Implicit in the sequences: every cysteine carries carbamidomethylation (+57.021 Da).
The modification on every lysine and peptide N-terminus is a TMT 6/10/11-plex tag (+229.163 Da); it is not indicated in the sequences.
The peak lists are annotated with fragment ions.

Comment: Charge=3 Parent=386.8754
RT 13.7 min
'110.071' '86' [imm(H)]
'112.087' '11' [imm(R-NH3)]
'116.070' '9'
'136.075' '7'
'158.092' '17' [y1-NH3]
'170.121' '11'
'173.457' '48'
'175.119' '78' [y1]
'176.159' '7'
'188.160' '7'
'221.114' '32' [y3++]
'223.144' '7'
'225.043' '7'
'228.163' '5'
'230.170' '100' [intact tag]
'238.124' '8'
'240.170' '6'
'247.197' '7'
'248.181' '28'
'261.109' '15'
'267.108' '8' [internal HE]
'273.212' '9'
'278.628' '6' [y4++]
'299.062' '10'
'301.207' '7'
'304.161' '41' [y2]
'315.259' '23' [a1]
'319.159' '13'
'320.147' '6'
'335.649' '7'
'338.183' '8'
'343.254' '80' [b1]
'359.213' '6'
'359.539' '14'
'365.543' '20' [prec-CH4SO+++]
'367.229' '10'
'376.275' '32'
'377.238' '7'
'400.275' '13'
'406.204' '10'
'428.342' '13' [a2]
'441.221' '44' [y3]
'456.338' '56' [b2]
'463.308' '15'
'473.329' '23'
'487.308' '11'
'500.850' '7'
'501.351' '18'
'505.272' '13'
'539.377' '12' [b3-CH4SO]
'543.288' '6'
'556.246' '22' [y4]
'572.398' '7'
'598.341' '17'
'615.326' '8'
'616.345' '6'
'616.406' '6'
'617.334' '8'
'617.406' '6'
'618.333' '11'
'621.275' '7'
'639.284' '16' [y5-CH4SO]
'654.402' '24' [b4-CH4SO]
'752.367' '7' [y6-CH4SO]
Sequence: LLM[Oxidation]DHER (confident, 99%)
Modifications: oxidation on M3
Chemical formula: C46[13C]4H84N13[15N]O15S
Explained intensity: 58%
Cleavages seen: 6 of 6
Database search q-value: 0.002
Order not fixed by the main ion series: none

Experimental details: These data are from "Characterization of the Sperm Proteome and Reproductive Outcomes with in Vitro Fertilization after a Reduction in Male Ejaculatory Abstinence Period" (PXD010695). In terms of species, the sample is from Homo sapiens. Conditions of this sample: material: sperm from semen; clinical group: normal. Peptides were produced with trypsin as the protease. These are HCD spectra acquired on Orbitrap Fusion.